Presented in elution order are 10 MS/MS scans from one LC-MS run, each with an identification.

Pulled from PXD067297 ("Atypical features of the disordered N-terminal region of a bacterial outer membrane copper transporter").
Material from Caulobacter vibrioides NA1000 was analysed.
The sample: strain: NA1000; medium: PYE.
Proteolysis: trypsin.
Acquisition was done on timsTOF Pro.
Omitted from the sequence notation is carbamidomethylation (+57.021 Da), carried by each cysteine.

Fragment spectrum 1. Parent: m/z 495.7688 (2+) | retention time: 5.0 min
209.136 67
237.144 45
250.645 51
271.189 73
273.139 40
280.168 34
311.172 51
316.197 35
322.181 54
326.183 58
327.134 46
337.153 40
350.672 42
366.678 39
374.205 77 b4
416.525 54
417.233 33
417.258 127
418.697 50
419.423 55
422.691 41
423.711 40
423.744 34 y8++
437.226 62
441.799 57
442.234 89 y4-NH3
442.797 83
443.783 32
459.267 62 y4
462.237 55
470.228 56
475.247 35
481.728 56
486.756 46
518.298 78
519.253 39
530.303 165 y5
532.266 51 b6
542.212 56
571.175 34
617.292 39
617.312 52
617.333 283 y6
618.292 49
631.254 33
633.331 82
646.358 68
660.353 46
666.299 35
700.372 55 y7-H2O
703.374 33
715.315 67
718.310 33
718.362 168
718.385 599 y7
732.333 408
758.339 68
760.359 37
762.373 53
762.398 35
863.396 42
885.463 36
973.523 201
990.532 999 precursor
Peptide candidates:
1) SGKTSAGNLR | secure
Neutral mass: 989.523 Da

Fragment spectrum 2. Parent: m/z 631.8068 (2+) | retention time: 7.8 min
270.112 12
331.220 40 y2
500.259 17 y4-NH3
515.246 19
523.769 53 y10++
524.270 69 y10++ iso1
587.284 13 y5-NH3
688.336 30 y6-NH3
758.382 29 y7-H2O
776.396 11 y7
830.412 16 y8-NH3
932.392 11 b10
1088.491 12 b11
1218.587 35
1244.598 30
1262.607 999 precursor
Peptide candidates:
1) TDQAAATSADRR | probable
Neutral mass: 1261.599 Da

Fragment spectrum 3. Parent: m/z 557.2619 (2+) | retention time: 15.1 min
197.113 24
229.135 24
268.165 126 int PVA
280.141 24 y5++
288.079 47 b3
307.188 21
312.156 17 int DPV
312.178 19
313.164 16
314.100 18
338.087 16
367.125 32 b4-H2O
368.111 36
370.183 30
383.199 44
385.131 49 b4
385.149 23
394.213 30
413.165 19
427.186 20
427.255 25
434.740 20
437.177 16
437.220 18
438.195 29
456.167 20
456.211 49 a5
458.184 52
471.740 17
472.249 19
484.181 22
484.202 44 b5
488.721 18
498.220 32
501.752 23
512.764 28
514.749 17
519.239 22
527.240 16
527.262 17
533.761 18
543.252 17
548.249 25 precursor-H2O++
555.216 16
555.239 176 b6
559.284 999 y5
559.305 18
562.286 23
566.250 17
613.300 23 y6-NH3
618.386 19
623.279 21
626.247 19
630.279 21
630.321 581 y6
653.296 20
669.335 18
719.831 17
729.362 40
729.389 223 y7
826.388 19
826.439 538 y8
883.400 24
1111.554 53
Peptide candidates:
1) GDDPVAPTADR | probable
Neutral mass: 1112.509 Da

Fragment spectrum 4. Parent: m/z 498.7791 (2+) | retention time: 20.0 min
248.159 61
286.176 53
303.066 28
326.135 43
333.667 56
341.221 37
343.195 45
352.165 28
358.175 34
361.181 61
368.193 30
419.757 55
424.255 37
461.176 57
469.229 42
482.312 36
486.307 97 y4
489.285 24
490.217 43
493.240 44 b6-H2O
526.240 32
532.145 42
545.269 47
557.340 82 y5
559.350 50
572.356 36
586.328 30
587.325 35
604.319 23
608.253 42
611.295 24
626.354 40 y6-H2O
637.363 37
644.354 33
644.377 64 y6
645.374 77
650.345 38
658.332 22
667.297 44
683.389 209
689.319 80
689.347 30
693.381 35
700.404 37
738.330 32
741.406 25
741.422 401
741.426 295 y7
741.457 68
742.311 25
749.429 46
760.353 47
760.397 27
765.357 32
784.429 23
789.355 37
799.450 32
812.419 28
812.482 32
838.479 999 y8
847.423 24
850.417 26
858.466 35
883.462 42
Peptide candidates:
1) SAPPSAPTLR | secure
Neutral mass: 995.544 Da

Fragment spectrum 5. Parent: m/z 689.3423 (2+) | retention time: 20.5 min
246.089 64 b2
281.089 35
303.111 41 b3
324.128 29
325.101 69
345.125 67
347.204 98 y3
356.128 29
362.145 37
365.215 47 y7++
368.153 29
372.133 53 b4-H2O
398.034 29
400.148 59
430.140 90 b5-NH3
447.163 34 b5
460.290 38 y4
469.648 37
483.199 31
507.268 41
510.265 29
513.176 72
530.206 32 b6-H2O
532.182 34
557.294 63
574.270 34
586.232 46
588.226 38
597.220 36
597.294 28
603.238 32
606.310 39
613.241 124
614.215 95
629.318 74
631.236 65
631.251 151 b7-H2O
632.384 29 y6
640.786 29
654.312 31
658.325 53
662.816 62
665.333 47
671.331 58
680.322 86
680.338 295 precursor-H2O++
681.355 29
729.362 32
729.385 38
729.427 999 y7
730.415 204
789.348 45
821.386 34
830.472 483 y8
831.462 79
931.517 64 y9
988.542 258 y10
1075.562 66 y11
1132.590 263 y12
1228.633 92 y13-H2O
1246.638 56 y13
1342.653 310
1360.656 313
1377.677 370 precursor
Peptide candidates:
1) MNGSGTTPATLTAR | secure
Neutral mass: 1376.670 Da

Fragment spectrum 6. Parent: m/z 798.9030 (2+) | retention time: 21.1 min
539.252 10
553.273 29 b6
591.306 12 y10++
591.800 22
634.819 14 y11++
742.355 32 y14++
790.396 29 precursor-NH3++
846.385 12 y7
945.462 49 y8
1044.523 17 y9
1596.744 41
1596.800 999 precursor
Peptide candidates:
1) IAGSSHVVNEADLER | probable
Neutral mass: 1595.791 Da

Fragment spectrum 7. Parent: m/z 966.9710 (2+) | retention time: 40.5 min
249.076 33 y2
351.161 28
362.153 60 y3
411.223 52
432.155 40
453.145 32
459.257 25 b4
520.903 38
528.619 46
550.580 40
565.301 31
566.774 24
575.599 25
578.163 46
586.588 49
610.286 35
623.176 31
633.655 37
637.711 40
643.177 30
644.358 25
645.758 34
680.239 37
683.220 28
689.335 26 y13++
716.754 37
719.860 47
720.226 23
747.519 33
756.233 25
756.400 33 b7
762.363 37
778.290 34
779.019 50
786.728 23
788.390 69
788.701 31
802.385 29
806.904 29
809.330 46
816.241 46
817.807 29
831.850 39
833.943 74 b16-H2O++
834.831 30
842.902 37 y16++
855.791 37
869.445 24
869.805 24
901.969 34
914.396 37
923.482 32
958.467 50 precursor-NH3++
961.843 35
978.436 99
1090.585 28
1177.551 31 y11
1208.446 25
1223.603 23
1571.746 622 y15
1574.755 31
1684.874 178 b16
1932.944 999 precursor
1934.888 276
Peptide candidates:
1) FTLPPAESLAGEKETIDD | probable
Neutral mass: 1931.927 Da

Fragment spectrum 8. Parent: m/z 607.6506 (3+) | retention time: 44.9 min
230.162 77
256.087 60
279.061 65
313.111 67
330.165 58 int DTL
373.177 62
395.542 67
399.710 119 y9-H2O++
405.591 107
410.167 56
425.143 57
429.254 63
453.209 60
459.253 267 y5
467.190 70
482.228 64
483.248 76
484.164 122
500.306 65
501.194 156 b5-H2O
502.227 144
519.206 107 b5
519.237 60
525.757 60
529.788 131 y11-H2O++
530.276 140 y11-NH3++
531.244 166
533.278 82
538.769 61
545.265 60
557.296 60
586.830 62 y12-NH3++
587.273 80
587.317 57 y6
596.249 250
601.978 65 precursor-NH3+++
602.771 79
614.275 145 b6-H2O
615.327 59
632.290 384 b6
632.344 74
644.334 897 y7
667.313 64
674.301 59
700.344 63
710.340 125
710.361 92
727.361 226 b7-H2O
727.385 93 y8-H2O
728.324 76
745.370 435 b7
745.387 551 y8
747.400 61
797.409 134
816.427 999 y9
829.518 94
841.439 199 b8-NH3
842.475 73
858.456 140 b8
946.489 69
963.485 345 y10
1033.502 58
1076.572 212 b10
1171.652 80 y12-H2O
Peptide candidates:
1) STNDTLLLFATGQSGAPK | secure
Neutral mass: 1819.930 Da

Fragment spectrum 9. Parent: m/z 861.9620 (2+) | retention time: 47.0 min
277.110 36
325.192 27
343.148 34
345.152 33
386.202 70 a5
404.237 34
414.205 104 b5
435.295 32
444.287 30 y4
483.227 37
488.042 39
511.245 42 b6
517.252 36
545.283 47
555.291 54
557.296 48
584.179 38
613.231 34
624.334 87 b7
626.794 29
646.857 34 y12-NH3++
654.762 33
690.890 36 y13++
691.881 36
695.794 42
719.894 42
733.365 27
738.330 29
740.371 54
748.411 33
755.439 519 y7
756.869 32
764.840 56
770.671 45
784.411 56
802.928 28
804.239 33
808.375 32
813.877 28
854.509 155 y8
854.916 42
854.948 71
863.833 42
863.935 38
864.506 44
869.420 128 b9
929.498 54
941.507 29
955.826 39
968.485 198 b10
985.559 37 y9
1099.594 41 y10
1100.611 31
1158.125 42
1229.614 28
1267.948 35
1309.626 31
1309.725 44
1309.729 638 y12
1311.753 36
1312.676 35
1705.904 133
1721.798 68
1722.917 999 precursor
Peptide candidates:
1) IDGGAPLNMVPDVAVVR | secure
Neutral mass: 1721.909 Da

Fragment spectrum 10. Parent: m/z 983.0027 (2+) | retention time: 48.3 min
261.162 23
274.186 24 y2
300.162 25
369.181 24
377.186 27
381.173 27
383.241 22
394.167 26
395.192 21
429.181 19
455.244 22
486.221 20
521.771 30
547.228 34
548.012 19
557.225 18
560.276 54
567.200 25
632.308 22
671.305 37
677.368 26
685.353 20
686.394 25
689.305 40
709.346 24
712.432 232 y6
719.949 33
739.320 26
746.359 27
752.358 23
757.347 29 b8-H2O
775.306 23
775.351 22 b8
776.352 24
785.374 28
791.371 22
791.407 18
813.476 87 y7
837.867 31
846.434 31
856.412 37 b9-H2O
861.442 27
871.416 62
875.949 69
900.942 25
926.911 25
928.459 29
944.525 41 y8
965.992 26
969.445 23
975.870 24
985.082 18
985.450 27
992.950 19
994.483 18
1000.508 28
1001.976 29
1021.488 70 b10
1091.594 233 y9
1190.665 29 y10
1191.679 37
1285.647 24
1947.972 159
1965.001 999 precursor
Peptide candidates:
1) IEGASTESVFMTPELVVR | probable
Neutral mass: 1963.991 Da